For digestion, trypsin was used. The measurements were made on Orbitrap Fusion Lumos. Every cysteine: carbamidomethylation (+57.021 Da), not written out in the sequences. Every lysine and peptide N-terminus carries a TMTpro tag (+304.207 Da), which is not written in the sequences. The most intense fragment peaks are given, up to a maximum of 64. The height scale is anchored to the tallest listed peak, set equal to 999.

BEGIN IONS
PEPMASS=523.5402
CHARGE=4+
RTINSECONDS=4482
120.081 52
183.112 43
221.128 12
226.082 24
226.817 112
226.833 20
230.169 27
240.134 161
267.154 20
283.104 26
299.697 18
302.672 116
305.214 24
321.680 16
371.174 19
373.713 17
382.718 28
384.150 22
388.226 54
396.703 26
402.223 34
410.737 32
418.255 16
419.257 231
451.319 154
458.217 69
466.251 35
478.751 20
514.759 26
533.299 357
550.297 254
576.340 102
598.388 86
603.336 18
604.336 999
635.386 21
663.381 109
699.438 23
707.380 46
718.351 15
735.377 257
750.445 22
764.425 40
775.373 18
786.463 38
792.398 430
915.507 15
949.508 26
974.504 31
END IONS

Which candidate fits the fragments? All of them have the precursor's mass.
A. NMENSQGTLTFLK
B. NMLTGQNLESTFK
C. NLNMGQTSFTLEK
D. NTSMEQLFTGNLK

Best fit: B
Matching b and y ions: 3 for A, 11 for B, 2 for C and 2 for D.

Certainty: 0.99
Fragment annotation: 451.319 [y1], 598.388 [y2], 299.697 [y2^2+], 699.438 [y3], 786.463 [y4], 915.507 [y5], 419.257 [b1], 550.297 [b2], 663.381 [b3], 764.425 [b4], 949.508 [b6], 635.386 [a3], 120.081 [F immonium], 305.214 [intact tag]